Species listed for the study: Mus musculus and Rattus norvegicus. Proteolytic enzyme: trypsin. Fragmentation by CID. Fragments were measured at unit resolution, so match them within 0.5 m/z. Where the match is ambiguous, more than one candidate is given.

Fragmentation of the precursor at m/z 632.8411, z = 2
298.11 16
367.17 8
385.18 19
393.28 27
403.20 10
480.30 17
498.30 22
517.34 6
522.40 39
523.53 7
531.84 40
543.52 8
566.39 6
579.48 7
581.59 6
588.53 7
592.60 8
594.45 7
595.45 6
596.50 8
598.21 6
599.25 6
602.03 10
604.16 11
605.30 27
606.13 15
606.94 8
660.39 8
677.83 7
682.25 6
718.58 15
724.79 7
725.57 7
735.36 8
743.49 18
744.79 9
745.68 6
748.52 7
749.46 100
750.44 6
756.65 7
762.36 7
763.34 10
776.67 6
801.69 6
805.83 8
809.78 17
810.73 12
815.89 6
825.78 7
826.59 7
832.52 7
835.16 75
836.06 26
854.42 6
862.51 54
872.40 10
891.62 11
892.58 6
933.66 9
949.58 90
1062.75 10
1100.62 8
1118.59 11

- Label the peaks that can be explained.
    393.28 y3
  522.40 y4
  749.46 y6
  862.51 y7
  949.58 y8
  1062.75 y9
  531.84 y9++
  403.20 b4
  743.49 b7
  872.40 b8
  1118.59 b10
  298.11 b3-H2O
  385.18 b4-H2O
  498.30 b5-H2O
  854.42 b8-H2O
  1100.62 b10-H2O
  523.53 y4 iso1
  750.44 y6 iso1

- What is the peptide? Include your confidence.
  DSLSINLEFVK, probability 99%

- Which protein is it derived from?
  Bridge-like lipid transfer protein family member 1 (Bltp1, A2AAE1, Mus musculus), residues 4199 to 4209 (shared; other genes: 2).